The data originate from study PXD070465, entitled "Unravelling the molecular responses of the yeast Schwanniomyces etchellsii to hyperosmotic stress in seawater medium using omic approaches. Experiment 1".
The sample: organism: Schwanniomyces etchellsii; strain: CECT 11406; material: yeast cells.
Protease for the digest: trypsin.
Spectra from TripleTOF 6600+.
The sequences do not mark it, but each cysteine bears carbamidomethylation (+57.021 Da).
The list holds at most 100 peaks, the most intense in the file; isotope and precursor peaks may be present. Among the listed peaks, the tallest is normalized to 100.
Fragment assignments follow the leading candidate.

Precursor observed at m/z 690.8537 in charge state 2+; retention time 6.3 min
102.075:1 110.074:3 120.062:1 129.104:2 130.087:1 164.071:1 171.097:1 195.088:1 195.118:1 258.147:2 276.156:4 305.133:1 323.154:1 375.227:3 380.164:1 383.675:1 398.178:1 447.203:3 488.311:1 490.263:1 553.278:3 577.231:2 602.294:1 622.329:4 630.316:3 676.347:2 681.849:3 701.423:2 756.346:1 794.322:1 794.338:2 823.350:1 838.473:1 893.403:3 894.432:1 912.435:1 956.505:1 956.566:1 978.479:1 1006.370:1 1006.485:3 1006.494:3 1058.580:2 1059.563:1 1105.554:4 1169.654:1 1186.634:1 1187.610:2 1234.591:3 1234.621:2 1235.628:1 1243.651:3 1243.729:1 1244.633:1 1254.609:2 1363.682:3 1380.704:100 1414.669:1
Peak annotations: 110.074 is H immonium, 129.104 is y1-18, 130.087 is y1-17, 195.088 is b2, 258.147 is y2-18, 276.156 is y2, 305.133 is b3-18, 375.227 is y3, 380.164 is b4, 447.203 is b8^2+, 488.311 is y4, 553.278 is b10^2+, 622.329 is y11^2+, 681.849 is precursor-18^2+, 701.423 is y6, 794.338 is b7, 838.473 is y7, 893.403 is b8, 1006.485 is b9, 1058.580 is y9, 1105.554 is b10, 1186.634 is y10, 1234.591 is b11, 1243.651 is y11, 1380.704 is precursor
Candidate: HGQGYHNVIVEK 99%
Theoretical neutral mass: 1379.6946 Da; Intensity explained: 81%; Cleavages seen: 11 of 11; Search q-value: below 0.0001; Precursor neutral mass: 1379.693 Da; Order not shown by the fragments: none